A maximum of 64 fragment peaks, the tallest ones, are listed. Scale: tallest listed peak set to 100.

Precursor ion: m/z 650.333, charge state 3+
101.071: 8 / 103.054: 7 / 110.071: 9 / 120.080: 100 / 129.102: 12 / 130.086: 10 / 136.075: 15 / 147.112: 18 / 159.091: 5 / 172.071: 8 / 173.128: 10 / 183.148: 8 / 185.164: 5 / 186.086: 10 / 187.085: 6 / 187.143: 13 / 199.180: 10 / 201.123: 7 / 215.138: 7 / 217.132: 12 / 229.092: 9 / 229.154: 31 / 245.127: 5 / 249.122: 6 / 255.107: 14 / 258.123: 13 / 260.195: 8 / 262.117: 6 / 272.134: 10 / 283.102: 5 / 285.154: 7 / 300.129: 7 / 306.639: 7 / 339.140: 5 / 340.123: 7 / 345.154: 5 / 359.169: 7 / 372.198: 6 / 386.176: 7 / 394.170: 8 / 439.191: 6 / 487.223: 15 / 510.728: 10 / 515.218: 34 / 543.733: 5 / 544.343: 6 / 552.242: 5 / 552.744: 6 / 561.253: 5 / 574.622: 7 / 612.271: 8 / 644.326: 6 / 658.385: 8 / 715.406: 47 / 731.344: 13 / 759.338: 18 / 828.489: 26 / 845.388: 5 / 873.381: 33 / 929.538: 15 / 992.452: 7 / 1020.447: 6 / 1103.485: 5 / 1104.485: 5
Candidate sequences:
* DRNEPFNFTLGNGQVIK	very high, 99%
Formula: C86H133N25O27; Bonds covered: 13 of 16; Species: Brugia malayi; Observed mass: 1947.977 Da
Fragment annotation: 101.071 -> Q immonium | 120.080 -> F immonium | 129.102 -> y1-18 | 130.086 -> y1-17 | 147.112 -> y1 | 172.071 -> GN internal | 186.086 -> GQ internal | 187.143 -> TL-28 internal | 215.138 -> TL internal | 217.132 -> PF-28 internal | 229.092 -> GNG internal | 245.127 -> PF internal | 249.122 -> FT internal | 255.107 -> b2-17 | 260.195 -> y2 | 262.117 -> FN internal | 272.134 -> b2 | 285.154 -> LGN internal | 300.129 -> NGQ internal | 306.639 -> b5^2+ | 359.169 -> PFN internal | 386.176 -> b3 | 487.223 -> a4 | 510.728 -> b8^2+ | 515.218 -> b4 | 544.343 -> y5 | 552.242 -> b9-18^2+ | 552.744 -> b9-17^2+ | 561.253 -> b9^2+ | 612.271 -> b5 | 644.326 -> parent-18^3+ | 658.385 -> y6 | 715.406 -> y7 | 731.344 -> a6 | 759.338 -> b6 | 828.489 -> y8 | 845.388 -> a7 | 873.381 -> b7 | 929.538 -> y9 | 992.452 -> a8 | 1020.447 -> b8 | 1103.485 -> b9-18 | 1104.485 -> b9-18 13C

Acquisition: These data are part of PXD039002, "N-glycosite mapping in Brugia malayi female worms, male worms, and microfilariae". Species: Brugia malayi. The sample: material: microfilariae; time: microfilariae; treatment: PNGase F deglycosylation in 18O water; extract: total tryptic peptides (no enrichment). Peptides were generated by digestion with trypsin. Mass spectrometer: Q Exactive. Fragmentation method: HCD.